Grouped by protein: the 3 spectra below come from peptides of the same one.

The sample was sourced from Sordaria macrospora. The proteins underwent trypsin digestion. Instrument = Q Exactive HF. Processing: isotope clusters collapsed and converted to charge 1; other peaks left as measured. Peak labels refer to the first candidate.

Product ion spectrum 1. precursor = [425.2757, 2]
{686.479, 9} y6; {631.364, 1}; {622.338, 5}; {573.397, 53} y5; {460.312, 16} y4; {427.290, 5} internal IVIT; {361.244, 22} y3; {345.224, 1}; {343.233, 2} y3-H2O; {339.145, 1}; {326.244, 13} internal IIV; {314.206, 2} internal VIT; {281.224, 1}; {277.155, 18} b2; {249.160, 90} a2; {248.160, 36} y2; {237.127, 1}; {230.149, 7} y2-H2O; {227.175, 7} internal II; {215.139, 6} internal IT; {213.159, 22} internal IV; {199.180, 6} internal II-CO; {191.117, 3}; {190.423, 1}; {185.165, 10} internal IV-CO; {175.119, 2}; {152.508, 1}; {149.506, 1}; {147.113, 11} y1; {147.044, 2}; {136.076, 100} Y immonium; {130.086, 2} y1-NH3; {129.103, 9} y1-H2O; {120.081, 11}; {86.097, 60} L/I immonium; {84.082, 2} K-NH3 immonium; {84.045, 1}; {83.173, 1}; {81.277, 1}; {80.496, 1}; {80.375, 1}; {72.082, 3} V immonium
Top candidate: YIIVITK, probability 99%

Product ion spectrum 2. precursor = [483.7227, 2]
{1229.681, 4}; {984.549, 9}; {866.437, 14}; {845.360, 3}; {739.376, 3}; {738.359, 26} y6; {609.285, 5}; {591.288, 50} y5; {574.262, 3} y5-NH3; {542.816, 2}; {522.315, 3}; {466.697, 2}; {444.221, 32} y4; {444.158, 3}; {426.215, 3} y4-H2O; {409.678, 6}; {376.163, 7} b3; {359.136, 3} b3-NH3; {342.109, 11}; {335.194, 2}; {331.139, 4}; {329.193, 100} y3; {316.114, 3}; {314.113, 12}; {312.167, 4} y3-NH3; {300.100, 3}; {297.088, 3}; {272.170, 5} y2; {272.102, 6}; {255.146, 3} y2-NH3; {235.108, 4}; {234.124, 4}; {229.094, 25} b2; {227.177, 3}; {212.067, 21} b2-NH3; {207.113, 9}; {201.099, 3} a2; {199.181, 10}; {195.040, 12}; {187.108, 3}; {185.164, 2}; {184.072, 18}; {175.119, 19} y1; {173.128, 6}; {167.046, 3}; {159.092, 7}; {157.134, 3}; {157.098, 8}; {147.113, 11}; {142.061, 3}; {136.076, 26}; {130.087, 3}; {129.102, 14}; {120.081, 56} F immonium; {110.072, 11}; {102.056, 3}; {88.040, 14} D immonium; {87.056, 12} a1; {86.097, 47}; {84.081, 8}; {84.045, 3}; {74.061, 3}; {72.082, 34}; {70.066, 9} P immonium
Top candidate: NNFFDGPR, probability 99%

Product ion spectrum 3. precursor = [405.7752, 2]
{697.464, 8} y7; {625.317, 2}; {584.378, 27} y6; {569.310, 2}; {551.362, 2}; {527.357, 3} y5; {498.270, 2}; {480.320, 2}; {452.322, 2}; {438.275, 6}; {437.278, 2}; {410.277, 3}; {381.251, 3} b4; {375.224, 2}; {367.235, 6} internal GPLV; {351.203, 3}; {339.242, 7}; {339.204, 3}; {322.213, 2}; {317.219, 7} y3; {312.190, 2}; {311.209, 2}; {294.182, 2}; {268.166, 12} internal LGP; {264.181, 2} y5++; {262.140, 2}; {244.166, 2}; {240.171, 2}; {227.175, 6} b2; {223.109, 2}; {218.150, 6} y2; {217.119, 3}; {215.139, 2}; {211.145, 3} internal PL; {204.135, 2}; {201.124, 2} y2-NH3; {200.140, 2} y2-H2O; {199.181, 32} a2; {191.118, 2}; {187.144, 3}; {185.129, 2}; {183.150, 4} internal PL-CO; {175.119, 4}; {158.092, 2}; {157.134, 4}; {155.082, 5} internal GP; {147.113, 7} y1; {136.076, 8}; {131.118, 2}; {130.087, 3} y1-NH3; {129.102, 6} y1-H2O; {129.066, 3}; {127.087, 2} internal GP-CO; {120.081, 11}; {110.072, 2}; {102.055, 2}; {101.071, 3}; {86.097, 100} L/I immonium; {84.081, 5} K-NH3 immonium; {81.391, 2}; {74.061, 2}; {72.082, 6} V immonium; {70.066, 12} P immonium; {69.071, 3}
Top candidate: ILGPLVAK, probability 99%

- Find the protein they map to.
  SAC domain-containing protein (SMACR_01583, A0A8S9A2D9).

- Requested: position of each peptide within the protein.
  YIIVITK (72-78), NNFFDGPR (555-562), ILGPLVAK (679-686).

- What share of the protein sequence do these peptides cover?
  They cover 23 of 707 residues (3%).